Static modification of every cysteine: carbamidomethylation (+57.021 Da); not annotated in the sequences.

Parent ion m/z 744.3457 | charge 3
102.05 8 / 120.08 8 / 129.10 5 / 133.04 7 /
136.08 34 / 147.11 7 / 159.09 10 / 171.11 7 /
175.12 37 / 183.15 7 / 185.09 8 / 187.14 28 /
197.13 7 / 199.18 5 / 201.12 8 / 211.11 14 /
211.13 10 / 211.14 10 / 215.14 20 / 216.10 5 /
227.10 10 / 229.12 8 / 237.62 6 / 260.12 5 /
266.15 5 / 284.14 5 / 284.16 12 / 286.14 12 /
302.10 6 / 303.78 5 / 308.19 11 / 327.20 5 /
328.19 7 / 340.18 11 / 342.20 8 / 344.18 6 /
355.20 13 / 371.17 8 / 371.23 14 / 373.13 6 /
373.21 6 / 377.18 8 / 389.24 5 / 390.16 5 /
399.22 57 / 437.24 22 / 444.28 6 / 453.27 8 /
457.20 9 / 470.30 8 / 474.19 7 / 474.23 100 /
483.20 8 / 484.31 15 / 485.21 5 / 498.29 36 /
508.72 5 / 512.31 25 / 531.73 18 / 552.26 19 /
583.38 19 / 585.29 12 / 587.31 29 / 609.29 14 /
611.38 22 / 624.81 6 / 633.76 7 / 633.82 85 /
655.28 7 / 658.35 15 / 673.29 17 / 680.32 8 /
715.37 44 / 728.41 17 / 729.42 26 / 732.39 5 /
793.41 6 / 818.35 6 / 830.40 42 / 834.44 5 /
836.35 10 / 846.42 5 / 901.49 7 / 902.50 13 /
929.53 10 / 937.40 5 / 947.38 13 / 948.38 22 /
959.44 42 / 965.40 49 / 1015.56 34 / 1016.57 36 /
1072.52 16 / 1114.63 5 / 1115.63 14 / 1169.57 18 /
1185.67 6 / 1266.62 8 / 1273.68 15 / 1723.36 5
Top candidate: unknown
Observed mass: 2230.015 Da

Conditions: The sample was taken from Actinia fragacea. Experimental condition: material: nematocysts; extract: SDT buffer protein extract, trypsin digest. Proteins were digested with trypsin. Spectrometer: Q Exactive HF.